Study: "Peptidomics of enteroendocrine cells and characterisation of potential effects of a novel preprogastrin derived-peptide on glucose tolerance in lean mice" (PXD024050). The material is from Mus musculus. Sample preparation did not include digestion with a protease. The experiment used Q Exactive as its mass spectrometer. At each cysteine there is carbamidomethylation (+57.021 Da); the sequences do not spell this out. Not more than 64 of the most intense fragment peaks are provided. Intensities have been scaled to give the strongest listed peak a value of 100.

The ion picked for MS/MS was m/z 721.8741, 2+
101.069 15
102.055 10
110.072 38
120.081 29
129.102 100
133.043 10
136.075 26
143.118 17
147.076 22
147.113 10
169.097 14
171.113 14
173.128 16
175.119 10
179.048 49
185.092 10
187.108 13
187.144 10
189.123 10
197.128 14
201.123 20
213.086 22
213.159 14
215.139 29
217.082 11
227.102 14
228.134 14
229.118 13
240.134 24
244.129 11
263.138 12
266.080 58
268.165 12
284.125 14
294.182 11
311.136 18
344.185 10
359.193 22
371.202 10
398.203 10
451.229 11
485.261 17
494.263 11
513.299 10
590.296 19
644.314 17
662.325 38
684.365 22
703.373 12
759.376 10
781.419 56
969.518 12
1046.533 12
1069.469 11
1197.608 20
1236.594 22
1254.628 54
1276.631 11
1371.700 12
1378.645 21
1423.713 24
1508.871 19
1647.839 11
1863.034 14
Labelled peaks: 189.123 y(2) +IG, 684.365 y(9), 781.419 y(10) +P, 662.325 b(7), 759.376 b(8) +P, 969.518 b(10) +PL, 485.261 b(10)++, 1197.608 b(14), 1254.628 b(15) +G, 171.113 y(2)-H2O, 228.134 y(3)-H2O, 644.314 b(7)-H2O, 590.296 b(14)-H2O++, 268.165 PLG internal, 371.202 GGQK internal, 101.069 immonium Q, 120.081 immonium F
Proposed sequence: GSGGQKFPPLGGGGGIG
Estimated probability: 90%
Alternatives: none close
Modified residues: none | Theoretical neutral mass: 1441.7314 Da | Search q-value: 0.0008 | Neutral mass: 1441.734 Da | Order not shown by the fragments: G1-F7, P9-L10, I16-G17